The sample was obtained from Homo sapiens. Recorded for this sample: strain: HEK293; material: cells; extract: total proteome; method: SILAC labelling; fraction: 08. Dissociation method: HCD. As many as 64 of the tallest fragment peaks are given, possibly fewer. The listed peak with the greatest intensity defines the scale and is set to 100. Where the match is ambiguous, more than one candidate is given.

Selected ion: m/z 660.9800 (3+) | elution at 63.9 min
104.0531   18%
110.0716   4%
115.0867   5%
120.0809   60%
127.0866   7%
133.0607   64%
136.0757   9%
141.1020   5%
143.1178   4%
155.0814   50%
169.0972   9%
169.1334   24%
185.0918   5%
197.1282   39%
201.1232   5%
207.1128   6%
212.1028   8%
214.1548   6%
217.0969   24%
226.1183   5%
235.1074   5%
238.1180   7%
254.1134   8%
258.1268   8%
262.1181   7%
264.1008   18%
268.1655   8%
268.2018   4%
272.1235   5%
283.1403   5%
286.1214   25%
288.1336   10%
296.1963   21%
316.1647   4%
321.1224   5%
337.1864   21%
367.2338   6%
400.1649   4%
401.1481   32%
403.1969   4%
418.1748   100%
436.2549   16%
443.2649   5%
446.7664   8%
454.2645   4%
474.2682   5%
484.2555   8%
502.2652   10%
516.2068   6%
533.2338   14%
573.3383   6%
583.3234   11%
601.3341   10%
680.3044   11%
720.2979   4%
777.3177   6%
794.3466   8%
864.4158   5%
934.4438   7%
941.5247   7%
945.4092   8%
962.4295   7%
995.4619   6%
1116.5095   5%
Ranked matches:
1. FSAPVVPSSFNFGGPAPGMN as its M+1 isotope (confidence 70%)
2. FSAPVVPSSFN[Deamidated]FGGPAPGMN (confidence 15%)
A deamidated peptide is hard to tell from a heavier isotope of the unmodified one.
Annotated peaks (best match): 104.05 [immonium M], 120.08 [immonium F], 127.09 [int. GP-CO], 133.06 [y1], 141.10 [int. AP-CO], 155.08 [int. GP], 169.10 [int. AP], 169.13 [int. PV-CO], 185.09 [int. PS], 197.13 [int. PV], 207.11 [a2], 212.10 [int. GGP], 217.10 [b2-H2O], 226.12 [int. GPA], 235.11 [b2], 254.11 [int. PSS-H2O], 262.12 [int. FN], 264.10 [y2], 268.17 [int. APV], 272.12 [int. PSS], 283.14 [int. GGPA], 286.12 [int. PGM], 288.13 [b3-H2O], 296.20 [int. PVV], 321.12 [y3], 367.23 [int. APVV], 400.16 [y4-H2O], 401.15 [y4-NH3], 403.20 [b4], 418.17 [y4], 474.27 [a5], 484.26 [b5-H2O], 502.27 [b5], 533.23 [int. PSSFN], 573.34 [a6], 583.32 [b6-H2O], 601.33 [b6], 680.30 [int. PSSFNF]